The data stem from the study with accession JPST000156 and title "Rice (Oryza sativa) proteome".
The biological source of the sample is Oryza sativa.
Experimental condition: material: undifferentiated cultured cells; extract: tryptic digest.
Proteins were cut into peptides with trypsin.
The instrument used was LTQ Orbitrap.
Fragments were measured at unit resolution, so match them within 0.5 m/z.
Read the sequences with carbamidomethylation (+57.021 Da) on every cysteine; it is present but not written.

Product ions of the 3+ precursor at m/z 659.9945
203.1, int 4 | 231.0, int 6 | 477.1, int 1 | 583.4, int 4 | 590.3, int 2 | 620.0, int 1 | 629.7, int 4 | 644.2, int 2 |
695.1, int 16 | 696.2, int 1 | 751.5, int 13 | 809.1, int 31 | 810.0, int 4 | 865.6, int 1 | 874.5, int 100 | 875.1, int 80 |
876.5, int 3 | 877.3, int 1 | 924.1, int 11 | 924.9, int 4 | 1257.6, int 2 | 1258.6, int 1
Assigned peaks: {"a2": 203.1, "b2": 231.0, "b4": 477.1, "y15+++": 583.4, "b5": 590.3, "y12++": 695.1, "y13++": 751.5, "y14++": 809.1, "y15++": 874.5, "y16++": 924.1, "y11": 1257.6, "b11": 1258.6}
Candidates, best first: {"MVMDLMPVIVEEDSNKK": "90%"}
Modifications: none | Elemental formula: C84H144N20O28S3 | Calculated mass: 1976.9621 Da | Matched intensity: 65% | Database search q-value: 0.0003 | Order taken from the database: P7-E11, E12-K17